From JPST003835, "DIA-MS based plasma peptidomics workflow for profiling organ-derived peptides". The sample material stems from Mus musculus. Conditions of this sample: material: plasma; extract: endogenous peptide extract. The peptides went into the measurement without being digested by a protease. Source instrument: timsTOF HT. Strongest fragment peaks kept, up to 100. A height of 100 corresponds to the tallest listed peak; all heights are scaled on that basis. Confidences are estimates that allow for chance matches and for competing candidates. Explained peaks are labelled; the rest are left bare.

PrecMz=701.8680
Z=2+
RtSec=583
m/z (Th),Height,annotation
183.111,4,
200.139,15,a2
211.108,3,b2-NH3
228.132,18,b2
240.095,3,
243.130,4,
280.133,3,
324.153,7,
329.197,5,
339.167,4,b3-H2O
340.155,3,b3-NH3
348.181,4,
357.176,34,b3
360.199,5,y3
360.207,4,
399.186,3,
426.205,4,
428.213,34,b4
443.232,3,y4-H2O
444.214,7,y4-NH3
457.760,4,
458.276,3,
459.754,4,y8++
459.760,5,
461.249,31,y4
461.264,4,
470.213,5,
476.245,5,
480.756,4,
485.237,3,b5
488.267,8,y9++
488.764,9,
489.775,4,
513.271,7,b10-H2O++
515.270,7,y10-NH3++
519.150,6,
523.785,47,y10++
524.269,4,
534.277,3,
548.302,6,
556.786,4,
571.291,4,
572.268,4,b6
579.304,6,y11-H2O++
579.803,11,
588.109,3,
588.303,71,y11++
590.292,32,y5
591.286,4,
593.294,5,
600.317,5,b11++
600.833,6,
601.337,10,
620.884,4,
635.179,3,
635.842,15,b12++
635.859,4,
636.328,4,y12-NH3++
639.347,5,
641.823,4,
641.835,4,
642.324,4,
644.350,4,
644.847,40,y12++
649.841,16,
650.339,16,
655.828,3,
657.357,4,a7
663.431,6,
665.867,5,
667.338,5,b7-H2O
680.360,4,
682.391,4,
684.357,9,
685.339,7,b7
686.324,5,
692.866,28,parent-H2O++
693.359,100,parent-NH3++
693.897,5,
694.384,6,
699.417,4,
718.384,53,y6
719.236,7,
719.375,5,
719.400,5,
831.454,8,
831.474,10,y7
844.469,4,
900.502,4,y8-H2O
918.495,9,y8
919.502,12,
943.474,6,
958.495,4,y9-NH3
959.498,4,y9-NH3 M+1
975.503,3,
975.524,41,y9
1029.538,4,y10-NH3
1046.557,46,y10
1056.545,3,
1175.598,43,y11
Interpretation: NLEAGSLKETRAN - firm, 99%
Molecular formula: C57H99N19O22
Intensity explained: 71%
Bond coverage: 12 of 12
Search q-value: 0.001
Source protein: Fibrillin-1 (Fbn1, Q61554)
Residues: 28-40
Taxon: Mus musculus
Measured neutral mass: 1401.721 Da
Residues whose order the peaks leave open: none